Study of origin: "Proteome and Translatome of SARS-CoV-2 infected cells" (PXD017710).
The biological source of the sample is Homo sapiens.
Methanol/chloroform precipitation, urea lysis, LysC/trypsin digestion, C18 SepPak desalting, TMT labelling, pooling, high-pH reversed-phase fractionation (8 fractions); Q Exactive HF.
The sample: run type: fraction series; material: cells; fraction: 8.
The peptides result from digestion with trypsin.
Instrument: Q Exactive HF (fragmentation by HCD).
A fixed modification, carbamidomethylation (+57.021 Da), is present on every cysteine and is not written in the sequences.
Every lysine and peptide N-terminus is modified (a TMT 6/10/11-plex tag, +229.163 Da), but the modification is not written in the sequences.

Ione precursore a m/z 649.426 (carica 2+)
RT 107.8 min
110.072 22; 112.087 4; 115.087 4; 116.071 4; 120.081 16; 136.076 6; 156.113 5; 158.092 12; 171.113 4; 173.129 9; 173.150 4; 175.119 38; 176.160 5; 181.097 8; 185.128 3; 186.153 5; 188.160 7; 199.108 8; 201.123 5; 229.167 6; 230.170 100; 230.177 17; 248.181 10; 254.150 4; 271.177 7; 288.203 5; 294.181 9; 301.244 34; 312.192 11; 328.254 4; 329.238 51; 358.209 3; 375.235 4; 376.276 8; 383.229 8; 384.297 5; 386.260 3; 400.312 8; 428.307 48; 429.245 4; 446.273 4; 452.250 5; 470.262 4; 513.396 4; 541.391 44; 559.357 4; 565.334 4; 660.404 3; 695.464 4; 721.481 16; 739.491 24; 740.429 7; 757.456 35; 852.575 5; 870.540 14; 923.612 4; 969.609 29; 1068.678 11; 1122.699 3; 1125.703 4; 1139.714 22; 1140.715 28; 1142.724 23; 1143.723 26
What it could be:
1) VVLPTLASLR	high, 99%
Elemental formula: C57[13C]4H109N14[15N]O15
Theoretical neutral mass: 1296.8332 Da
Source protein: 1-phosphatidylinositol 4,5-bisphosphate phosphodiesterase beta-3 (PLCB3, Q01970)
Protein positions: 786-795
Protein's organism: Homo sapiens
Precursor neutral mass: 1296.837 Da
Residues whose order the peaks leave open: none
Matched peaks: R-NH3 immonium at 112.087; y1-NH3 at 158.092; internal-PT-CO at 171.113; internal-SL-CO at 173.129; y1 at 175.119; internal-PT-H2O at 181.097; internal-LA at 185.128; internal-PT at 199.108; internal-SL at 201.123; tag ion at 230.170; y2-NH3 at 271.177; y2 at 288.203; internal-LPT-H2O at 294.181; a1 at 301.244; internal-LPT at 312.192; b1 at 329.238; y3-NH3 at 358.209; y3 at 375.235; internal-PTLA at 383.229; a2 at 400.312; b2 at 428.307; y4-NH3 at 429.245; y4 at 446.273; internal-PTLAS at 470.262; a3 at 513.396; b3 at 541.391; y5 at 559.357; y6 at 660.404; b5-H2O at 721.481; b5 at 739.491; y7-NH3 at 740.429; y7 at 757.456; b6 at 852.575; y8 at 870.540; b7 at 923.612; y9 at 969.609